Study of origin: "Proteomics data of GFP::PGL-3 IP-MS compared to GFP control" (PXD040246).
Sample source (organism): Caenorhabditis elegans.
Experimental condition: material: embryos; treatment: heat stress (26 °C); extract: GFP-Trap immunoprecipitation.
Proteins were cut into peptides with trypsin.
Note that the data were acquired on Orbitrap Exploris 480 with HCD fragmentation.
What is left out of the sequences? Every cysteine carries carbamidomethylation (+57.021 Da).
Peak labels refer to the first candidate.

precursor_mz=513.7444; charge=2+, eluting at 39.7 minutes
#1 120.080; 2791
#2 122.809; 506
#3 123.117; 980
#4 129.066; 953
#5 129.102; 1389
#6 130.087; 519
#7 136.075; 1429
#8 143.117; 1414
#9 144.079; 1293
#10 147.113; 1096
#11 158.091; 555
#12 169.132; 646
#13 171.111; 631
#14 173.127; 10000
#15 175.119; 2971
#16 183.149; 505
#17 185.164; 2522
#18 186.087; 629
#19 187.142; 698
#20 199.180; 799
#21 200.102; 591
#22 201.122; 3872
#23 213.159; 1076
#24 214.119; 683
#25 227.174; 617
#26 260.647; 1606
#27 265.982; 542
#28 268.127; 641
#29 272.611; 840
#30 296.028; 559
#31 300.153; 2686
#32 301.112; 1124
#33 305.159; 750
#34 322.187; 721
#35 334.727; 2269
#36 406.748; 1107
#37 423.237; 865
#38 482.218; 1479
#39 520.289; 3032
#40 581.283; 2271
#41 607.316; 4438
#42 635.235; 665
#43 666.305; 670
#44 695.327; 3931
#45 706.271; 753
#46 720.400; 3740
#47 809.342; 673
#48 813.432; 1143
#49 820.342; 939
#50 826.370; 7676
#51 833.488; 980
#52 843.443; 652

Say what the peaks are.
imm F = 120.080; y1-NH3 = 158.091; a2 = 173.127; y1 = 175.119; b2 = 201.122; internal NV = 214.119; y2-NH3 = 305.159; y2 = 322.187; y3 = 482.218; y4 = 581.283; y5 = 695.327; y6-NH3 = 809.342; y6 = 826.370

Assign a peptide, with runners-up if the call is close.
SIMNVCFR
Probability: 99%

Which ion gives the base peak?
At m/z 173.127: a2, corresponding to the first 2 residues (SI), charge 1+, minus CO.

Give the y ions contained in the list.
y1, y2, y3, y4, y5 and y6.